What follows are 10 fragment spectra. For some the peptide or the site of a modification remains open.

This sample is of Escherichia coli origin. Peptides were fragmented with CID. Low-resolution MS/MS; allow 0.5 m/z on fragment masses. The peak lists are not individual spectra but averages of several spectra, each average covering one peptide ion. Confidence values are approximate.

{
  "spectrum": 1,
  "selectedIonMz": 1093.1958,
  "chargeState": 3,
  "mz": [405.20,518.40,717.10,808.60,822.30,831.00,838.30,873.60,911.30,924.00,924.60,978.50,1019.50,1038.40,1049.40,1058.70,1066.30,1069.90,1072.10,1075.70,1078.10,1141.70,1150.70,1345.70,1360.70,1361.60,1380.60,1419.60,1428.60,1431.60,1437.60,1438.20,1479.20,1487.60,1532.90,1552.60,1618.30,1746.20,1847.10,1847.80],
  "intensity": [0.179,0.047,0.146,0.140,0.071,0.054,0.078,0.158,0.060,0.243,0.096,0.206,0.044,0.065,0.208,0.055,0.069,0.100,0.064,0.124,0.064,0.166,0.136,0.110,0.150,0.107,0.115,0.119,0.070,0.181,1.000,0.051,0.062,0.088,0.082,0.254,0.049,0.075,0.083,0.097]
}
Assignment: NYDAAVLAAGHC[Carbamidomethyl]GFGLGATPTAIANM[Oxidation]QAITER (fairly high)
Explained intensity: 63%
Assigned peaks:
y3 +TER: 405.20
y4 +I: 518.40
y8: 978.50
y9 +A: 1049.40
y13: 1431.60
y14 +T: 1532.90
y16(2+) +GA: 831.00
b18(2+): 873.60
b19(2+) +T: 924.00
b22(2+) +PTA: 1058.70
b24(2+) +IA: 1150.70
b28(2+): 1380.60
b29(2+) +I: 1437.60
b31(2+) +TE: 1552.60
b24-18(2+): 1141.70
a14: 1419.60
b15-17 or b30(2+): 1487.60

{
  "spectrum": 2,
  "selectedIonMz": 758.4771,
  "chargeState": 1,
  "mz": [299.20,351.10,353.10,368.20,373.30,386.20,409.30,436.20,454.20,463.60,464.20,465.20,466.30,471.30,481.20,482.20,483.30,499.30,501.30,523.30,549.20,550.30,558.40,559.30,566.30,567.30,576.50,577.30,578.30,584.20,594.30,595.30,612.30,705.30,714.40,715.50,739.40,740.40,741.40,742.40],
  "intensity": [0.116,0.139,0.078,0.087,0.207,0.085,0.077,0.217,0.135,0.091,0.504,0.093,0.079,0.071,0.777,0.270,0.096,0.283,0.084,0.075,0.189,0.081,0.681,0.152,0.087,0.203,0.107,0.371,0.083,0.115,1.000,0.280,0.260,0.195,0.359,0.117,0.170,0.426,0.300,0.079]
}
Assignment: TVGQLLK (low); TVGQLIK (low)
Leucine and isoleucine cannot be told apart here.
Assigned peaks for the first candidate:
y3 +LLK: 373.30
y4 +Q: 501.30
y5 +G: 558.40
b4: 386.20
b5 +L: 499.30
b6 +L: 612.30
b4-18: 368.20
b5-18: 481.20
b6-18: 594.30
precursor-18: 740.40
b5-18 M+1: 482.20
y5 M+1: 559.30
b6-18 M+1: 595.30

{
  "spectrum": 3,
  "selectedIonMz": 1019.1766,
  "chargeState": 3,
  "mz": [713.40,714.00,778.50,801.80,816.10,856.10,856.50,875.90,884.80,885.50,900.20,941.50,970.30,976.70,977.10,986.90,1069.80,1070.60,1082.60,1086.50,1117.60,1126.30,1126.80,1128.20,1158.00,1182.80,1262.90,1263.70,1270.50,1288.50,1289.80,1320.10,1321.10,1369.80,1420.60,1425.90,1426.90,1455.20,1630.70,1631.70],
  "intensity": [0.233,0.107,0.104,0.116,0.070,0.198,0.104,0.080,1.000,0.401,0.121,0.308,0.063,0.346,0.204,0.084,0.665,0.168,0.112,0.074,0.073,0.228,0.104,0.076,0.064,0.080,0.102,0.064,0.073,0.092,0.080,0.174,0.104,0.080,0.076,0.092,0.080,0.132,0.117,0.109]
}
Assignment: SETVDC[Carbamidomethyl]LIWAIGREPANDNINLEAAGVK (high)
Explained intensity: 61%
Assigned peaks:
y14: 1425.90
y14(2+): 713.40
y17(2+) +GRE: 884.80
y19(2+) +AI: 976.70
y20(2+) +W: 1069.80
y21(2+) +I: 1126.30
y22(2+) +L: 1182.80
y23(2+) +C[Carbamidomethyl]: 1262.90
y24(2+) +D: 1320.10
y25(2+) +V: 1369.80
y26(2+) +T: 1420.60
b11: 1288.50
b14 +GRE: 1630.70
b14(2+): 816.10
b16(2+) +PA: 900.20
b20(2+): 1128.20
b27(2+): 1455.20
b9-18: 1086.50
b11-18: 1270.50
y14 M+1: 1426.90
b14 M+1: 1631.70

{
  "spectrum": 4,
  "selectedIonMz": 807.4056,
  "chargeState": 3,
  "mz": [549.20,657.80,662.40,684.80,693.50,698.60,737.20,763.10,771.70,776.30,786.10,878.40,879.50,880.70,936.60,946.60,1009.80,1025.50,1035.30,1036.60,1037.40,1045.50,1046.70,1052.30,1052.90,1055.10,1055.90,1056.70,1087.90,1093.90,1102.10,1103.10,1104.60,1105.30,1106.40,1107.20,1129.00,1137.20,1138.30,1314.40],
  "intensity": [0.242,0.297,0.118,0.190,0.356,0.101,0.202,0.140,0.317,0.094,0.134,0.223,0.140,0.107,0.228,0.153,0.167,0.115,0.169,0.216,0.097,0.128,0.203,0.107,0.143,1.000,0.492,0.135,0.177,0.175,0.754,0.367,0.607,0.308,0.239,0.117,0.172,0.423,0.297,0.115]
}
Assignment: VIVPVHYAGVAC[Carbamidomethyl]EM[Oxidation]DTIM[Oxidation]ALAK (high)
Explained intensity: 55%
Assigned peaks:
y5: 549.20
y6 +I: 662.40
y8 +DT: 878.40
y9 +M[Oxidation]: 1025.50
y11 +C[Carbamidomethyl]E: 1314.40
y11(2+): 657.80
y12(2+) +A: 693.50
y19(2+): 1055.10
y20(2+) +V: 1104.60
b13(2+): 698.60
b18(2+): 1009.80
b19(2+) +A: 1045.50
b20(2+) +L: 1102.10
b21(2+) +A: 1137.20
b19-18(2+): 1036.60
b14(2+) or y14(2+): 771.70
b17(2+) or b9: 936.60

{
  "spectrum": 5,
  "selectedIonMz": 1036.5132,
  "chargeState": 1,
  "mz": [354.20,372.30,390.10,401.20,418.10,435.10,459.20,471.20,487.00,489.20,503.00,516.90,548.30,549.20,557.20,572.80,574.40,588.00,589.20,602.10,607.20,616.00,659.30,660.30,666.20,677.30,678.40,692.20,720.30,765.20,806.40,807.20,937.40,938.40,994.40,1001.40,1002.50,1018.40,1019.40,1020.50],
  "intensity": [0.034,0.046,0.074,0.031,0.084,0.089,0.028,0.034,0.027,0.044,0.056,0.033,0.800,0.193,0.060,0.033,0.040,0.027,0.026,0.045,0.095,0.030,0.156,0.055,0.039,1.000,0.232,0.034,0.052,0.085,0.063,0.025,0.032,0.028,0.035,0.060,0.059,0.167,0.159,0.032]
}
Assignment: VMEELYPR (high)
Explained intensity: 67%
Assigned peaks:
y3 +YPR: 435.10
y4 +L: 548.30
y5 +E: 677.30
b6: 765.20
y3-17: 418.10
y5-18: 659.30
precursor-18: 1018.40
y4 M+1: 549.20
y5-18 M+1: 660.30
y5 M+1: 678.40

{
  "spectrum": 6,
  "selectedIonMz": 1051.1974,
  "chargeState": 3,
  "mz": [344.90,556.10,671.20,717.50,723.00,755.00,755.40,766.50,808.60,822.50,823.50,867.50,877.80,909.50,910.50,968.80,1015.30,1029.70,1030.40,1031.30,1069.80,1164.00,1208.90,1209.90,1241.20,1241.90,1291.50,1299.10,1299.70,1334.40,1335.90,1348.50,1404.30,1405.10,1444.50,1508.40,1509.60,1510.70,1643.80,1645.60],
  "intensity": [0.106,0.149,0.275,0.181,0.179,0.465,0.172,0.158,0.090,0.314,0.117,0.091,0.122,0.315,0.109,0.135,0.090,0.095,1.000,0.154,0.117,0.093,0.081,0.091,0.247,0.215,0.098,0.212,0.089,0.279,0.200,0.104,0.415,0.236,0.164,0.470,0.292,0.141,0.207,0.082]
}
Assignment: TFAHVDPVKEPIPVIPTC[Carbamidomethyl]HYMM[Oxidation]GGIPTK (low); TFAHVDPVKEPIPVIPTC[Carbamidomethyl]HYM[Oxidation]MGGIPTK (low)
Too few site-determining ions to place the modification firmly.
Assigned peaks for the first candidate:
y13: 1508.40
y13(2+): 755.00
y16(2+) +PVI: 909.50
y22(2+): 1241.20
y23(2+) +D: 1299.10
y24(2+) +V: 1348.50
b5: 556.10
b6 +D: 671.20
b15: 1643.80
b15(2+): 822.50
b25(2+): 1404.30
b26(3+) or y26(3+): 968.80
b19(2+) or y19-18(2+): 1069.80
y13 M+1: 1509.60

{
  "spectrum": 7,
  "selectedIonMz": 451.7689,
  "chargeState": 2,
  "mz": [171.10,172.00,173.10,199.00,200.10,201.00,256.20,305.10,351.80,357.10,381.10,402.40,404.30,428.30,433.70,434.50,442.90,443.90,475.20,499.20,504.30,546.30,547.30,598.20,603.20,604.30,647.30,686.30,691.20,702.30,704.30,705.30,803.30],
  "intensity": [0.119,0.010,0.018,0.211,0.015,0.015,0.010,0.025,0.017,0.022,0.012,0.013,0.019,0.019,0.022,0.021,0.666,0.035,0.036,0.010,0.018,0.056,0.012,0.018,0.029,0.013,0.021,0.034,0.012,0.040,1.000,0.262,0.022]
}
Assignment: VVGTAAVGTK (high)
Explained intensity: 87%
Assigned peaks:
y3 +GTK: 305.10
y5 +AV: 475.20
y6 +A: 546.30
y7 +T: 647.30
y8 +G: 704.30
y9 +V: 803.30
b2 +VV: 199.00
b4 +GT: 357.10
y8-18: 686.30
a2: 171.10
precursor-18(2+): 442.90
y6 M+1: 547.30
y8 M+1: 705.30

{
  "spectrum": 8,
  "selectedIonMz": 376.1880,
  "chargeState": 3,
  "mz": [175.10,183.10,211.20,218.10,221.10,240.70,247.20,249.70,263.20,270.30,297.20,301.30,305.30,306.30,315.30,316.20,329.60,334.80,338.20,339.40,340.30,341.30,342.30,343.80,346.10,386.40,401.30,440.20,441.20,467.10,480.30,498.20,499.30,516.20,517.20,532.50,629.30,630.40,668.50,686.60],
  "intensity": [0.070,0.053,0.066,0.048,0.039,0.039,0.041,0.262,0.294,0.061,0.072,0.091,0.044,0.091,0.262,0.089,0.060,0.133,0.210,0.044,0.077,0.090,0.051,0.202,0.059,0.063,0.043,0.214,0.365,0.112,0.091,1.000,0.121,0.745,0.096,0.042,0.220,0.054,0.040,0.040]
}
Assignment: RLMDLGCYR (high)
Explained intensity: 69%
Assigned peaks:
y1 +R: 175.10
y2 +Y: 338.20
y3 +C: 441.20
y3(2+): 221.10
y4 +G: 498.20
b2 +RL: 270.30
b3 +M: 401.30
b4 +D: 516.20
b5 +L: 629.30
b5(2+): 315.30
b6(2+) +G: 343.80
b6-18(2+): 334.80
y4(2+) or b4-18(2+): 249.70
y5(2+) or b5-18(2+): 306.30
y4 M+1: 499.30
b4 M+1: 517.20
b5 M+1: 630.40

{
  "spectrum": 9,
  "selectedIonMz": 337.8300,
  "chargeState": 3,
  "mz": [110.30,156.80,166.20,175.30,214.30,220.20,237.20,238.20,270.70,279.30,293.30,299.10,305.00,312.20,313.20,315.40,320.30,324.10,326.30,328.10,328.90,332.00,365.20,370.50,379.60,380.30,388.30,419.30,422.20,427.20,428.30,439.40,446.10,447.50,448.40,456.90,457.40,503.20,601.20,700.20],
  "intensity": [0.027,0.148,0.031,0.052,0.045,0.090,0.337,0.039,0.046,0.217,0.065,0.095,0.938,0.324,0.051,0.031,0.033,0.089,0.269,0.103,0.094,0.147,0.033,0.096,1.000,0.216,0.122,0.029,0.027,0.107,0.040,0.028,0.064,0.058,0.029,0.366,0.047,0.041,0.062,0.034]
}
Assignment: VHQGYDHR (high)
Explained intensity: 51%
Assigned peaks:
y1 +R: 175.30
y2 +H: 312.20
y2(2+): 156.80
y3 +D: 427.20
y3(2+): 214.30
y5(2+) +GY: 324.10
y6(2+) +Q: 388.30
y7(2+) +H: 456.90
y7(3+): 305.00
b2 +VH: 237.20
b3 +Q: 365.20
b4 +G: 422.20
b5(2+) +Y: 293.30
b6 +D: 700.20
b7(2+) +H: 419.30
precursor-18(3+): 332.00
y3 M+1: 428.30

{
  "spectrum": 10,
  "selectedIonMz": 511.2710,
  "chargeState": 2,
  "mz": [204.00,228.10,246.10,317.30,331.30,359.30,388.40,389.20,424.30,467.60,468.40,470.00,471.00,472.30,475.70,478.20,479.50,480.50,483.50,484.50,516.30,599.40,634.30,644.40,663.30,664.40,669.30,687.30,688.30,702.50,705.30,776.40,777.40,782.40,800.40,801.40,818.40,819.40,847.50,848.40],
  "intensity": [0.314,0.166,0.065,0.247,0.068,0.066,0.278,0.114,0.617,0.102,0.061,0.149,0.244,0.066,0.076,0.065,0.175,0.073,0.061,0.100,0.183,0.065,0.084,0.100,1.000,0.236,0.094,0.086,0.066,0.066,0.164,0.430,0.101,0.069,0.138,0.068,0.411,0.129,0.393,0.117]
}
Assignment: SSALM[Oxidation]QALGK (high)
Explained intensity: 71%
Assigned peaks:
y2 +GK: 204.00
y3 +L: 317.30
y5 +QA: 516.30
y6 +M[Oxidation]: 663.30
y7 +L: 776.40
y8 +A: 847.50
y8(2+): 424.30
b3 +SSA: 246.10
b4 +L: 359.30
b6 +M[Oxidation]Q: 634.30
b7 +A: 705.30
b8 +L: 818.40
b3-18: 228.10
b7-18: 687.30
b8-18: 800.40
a4: 331.30
a5: 478.20
y6 M+1: 664.40
y7 M+1: 777.40
b8 M+1: 819.40
y8 M+1: 848.40